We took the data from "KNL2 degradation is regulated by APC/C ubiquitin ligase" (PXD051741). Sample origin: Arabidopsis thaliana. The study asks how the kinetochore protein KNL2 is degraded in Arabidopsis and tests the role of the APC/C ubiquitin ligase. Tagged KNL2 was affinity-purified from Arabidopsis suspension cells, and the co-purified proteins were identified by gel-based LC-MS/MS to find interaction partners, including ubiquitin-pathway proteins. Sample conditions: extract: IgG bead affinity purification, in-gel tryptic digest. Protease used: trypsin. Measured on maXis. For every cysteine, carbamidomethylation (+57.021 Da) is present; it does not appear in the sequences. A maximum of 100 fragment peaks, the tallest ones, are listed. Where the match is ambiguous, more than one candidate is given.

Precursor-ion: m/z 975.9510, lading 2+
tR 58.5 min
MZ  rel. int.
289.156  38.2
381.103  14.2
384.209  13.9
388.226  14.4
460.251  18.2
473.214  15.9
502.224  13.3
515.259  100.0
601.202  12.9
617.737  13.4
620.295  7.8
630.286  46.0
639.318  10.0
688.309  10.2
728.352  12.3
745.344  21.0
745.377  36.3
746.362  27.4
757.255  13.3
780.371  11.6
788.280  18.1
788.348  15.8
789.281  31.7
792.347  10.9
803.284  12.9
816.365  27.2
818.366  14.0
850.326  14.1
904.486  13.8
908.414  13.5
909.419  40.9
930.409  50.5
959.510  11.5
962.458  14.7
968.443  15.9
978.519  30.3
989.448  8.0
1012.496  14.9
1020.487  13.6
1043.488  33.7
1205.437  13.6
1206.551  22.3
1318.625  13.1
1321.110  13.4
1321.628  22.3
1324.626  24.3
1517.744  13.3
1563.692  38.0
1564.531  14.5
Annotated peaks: 515.259: y4, 630.286: y5 +D, 816.365: y6 +W, 930.409: y7 +N, 1043.488: y8 +L, 1206.551: y9 +Y, 1563.692: y12 +NDQ, 289.156: b2 +[+42.0106]-VF, 388.226: b3 +V, 745.344: b6 +NDQ, 908.414: b7 +Y, 1321.628: b10 +LNW
Hits:
* [+42.0106]-VFVNDQYLNWDPENR - strong
Molecular formula: C88H123N23O28; Calculated mass: 1949.8908 Da; Backbone bonds with an ion: 8 of 14; Stretches of unproven order: V1-F2, N4-Q6, P12-R15